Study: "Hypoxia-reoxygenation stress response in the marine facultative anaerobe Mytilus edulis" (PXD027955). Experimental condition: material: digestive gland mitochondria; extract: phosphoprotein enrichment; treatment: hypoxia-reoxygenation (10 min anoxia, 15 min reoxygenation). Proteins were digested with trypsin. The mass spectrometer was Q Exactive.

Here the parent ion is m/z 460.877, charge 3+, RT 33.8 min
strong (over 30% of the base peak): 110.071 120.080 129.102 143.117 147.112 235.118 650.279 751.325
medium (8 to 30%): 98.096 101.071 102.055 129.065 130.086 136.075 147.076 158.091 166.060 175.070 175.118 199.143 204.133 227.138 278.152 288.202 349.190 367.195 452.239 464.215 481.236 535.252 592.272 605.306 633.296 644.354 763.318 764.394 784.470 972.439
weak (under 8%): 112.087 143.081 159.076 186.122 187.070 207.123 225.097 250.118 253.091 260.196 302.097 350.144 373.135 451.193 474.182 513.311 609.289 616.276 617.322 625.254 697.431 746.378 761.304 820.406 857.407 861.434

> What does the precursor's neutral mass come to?
By the relation M = (m/z − 1.00728) × 3, M is 1379.609 Da.

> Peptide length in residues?
Peptide length = 12 residues.

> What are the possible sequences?
1) SSPHDTFQNYGK (99%)

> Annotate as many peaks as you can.
120.080	F immonium
129.102	y1-H2O
110.071	H immonium
147.112	y1
136.075	Y immonium
147.076	a2
204.133	y2
130.086	y1-NH3
592.272	y5-NH3
367.195	y3
481.236	y4
101.071	Q immonium
464.215	y4-NH3
175.070	b2
972.439	y8
609.289	y5
857.407	y7
186.122	y2-H2O
350.144	PHD internal
451.193	PHDT internal
625.254	b6

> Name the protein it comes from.
HSP90B (MEDL_30224, A0A8S3SEB5), residues 57 to 68.